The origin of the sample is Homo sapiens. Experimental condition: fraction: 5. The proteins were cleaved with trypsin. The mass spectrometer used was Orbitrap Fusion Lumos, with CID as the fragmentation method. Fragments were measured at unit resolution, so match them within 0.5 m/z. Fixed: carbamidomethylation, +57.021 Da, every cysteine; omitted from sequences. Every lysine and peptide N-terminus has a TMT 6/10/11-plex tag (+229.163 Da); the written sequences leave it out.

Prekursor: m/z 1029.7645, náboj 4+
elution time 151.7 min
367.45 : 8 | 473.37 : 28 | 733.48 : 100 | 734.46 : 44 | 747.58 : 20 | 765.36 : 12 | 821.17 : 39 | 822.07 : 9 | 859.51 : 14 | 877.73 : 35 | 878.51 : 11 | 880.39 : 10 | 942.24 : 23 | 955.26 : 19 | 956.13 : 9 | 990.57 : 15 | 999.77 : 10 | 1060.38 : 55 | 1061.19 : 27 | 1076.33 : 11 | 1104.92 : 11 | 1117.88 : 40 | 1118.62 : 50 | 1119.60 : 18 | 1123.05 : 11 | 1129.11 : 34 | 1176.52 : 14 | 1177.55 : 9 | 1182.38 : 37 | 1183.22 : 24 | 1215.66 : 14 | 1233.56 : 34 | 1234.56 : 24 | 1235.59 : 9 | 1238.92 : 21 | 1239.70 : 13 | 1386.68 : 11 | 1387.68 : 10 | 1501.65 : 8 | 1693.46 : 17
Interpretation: ITSEQAMQDPYFLEDPLPTSDVFAGCQIPYPK
Conf.: 90%
Calculated mass: 4115.0314 Da | Error: -0.6 ppm | Bond coverage: 12 of 31 | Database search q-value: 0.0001 | Residues whose order the peaks leave open: I1-A6, P10-Y11, P16-L17, P18-I28, P29-Y30, P31-K32
Ions assigned:
- y_4, 733.48
- y_17^2+, 1060.38
- b_8, 1118.62
- y_4 iso1, 734.46
- y_18^2+, 1117.88
- b_12^2+, 821.17
- y_19^2+, 1182.38
- b_13^2+, 877.73
- b_9, 1233.56
- y_2, 473.37
- b_9 iso1, 1234.56
- b_14^2+, 942.24
- y_20^2+, 1238.92
- b_11^2+, 747.58
- y_15^2+, 955.26
- b_8 iso1, 1119.60
- b_7, 990.57
- b_6, 859.51
- b_9-H2O, 1215.66
- b_17^2+, 1104.92
- y_4^2+, 367.45